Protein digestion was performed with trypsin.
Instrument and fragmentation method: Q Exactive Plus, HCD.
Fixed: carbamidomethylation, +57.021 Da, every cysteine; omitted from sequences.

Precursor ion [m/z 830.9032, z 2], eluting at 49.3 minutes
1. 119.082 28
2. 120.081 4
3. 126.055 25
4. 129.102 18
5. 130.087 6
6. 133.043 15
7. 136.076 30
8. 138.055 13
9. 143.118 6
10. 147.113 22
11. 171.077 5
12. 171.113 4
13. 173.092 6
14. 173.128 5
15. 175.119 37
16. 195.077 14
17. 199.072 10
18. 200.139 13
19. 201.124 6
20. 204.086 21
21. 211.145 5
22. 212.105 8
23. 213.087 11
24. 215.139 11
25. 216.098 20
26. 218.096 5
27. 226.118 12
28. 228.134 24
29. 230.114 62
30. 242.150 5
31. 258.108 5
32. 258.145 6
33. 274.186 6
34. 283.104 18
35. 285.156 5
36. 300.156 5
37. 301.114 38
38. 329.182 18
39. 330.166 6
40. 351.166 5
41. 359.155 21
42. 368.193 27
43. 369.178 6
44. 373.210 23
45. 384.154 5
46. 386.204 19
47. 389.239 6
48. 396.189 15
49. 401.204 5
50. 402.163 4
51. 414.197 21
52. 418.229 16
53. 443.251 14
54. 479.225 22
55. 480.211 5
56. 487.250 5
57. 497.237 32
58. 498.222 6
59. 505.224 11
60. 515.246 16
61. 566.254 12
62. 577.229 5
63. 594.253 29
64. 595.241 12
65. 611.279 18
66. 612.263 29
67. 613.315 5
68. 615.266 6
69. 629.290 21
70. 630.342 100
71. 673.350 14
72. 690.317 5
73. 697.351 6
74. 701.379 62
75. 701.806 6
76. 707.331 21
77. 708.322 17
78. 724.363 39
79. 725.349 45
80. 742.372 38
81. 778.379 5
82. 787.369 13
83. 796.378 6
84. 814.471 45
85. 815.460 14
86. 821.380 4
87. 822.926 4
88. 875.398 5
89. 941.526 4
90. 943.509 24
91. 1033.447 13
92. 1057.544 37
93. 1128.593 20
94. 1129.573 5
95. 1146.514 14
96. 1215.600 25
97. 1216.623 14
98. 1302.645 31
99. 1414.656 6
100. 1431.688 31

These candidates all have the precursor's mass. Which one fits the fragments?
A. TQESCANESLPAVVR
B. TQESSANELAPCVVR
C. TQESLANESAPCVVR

Answer: B (TQESSANELAPCVVR). Ion types: b and y; matched: 7 for A, 13 for B and 9 for C.

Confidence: 0.99
Peak annotations: y1 at 175.119, y2 at 274.186, y5 at 630.342, y6 at 701.379, y7 at 814.471, y8 at 943.509, y9 at 1057.544, y10 at 1128.593, y11 at 1215.600, y12 at 1302.645, y13 at 1431.688, b2 at 230.114, b3 at 359.155, y5-NH3 at 613.315, y13-NH3 at 1414.656, y13-H2O^2 at 707.331, b2-H2O at 212.105, b2-NH3 at 213.087, int SANE at 402.163, immonium C(cam) at 133.043